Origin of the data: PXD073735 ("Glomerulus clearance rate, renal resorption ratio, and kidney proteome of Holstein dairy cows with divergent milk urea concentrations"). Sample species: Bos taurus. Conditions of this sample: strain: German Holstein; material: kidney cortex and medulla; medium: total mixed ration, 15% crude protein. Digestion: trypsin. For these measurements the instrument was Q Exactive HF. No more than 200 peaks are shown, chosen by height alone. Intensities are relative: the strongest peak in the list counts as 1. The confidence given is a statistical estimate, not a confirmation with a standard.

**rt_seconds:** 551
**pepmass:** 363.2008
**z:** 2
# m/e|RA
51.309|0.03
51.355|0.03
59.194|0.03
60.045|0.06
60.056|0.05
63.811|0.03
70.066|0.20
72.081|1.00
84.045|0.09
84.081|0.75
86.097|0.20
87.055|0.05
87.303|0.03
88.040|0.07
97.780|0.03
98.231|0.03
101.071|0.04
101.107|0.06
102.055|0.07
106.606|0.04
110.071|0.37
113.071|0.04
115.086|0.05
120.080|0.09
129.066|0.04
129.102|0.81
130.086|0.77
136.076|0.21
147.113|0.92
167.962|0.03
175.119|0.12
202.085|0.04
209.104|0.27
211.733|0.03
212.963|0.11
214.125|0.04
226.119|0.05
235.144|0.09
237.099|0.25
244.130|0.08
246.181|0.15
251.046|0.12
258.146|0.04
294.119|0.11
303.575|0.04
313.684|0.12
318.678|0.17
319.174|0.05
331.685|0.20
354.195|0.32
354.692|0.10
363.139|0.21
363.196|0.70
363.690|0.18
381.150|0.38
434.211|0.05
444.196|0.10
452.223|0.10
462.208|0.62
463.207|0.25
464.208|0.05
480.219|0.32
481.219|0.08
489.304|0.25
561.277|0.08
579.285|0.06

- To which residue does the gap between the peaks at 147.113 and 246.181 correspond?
  Between the peaks lies a gap of 99.068, matching valine (V), for which the residue mass is 99.068.

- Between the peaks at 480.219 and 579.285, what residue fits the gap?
  They sit 99.066 apart, and that matches valine (V) (residue mass 99.068).

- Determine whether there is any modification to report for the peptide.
  Yes. What should be reported: formylation on the N-terminus.

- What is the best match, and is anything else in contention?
  [Formyl]-AHGSVVK
Confidence: 90%
Alternative assignments: n/a

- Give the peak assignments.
  imm(S) (60.05), imm(V) (72.08), imm(K-NH3) (84.08), imm(K) (101.11), imm(H) (110.07), y1-H2O (129.10), y1-NH3 (130.09), y1 (147.11), a2 (209.10), int GSV-H2O (226.12), b2 (237.10), int GSV (244.13), y2 (246.18), b3 (294.12), y6++ (313.68), parent-H2O++ (354.20), parent++ (363.20), b4 (381.15), a5 (452.22), b5-H2O (462.21), b5-H2O M+1 (463.21), b5-H2O M+2 (464.21), b5 (480.22), b5 M+1 (481.22), y5 (489.30), b6-H2O (561.28), b6 (579.29)

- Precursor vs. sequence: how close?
  That is an error of +0.4 ppm, since the calculated m/z is 363.2007.

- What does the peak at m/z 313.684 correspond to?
  Peak m/z 313.684 -> y6++: the last 6 residues (HGSVVK), charge 2+.